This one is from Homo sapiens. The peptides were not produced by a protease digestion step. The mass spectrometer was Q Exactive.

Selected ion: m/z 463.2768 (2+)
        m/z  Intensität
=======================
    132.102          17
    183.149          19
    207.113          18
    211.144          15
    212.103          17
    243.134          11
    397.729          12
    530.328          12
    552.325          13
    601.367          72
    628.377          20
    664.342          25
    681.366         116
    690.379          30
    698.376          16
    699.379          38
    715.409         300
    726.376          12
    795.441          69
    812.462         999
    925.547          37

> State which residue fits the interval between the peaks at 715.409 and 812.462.
Difference 97.053, in line with proline (P) (residue mass 97.053).

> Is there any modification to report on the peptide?
None.

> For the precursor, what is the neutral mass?
The neutral mass is 924.539 Da, from (m/z − 1.00728) × 2.

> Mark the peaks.
132.102 y1 +L, 530.328 y4 +RIE, 601.367 y5 +A, 715.409 y6 +N, 812.462 y7 +P, 211.144 b2 +IP, 552.325 b5 +NAR, 397.729 b7²⁺ +IE, 243.134 y2-H2O, 698.376 y6-NH3, 795.441 y7-NH3, 183.149 a2, 925.547 p, 212.103 internal PN, 681.366 internal PNARIE

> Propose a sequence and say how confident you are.
IPNARIEL
Confidence in the match: 98%

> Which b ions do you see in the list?
b2, b5 and b7.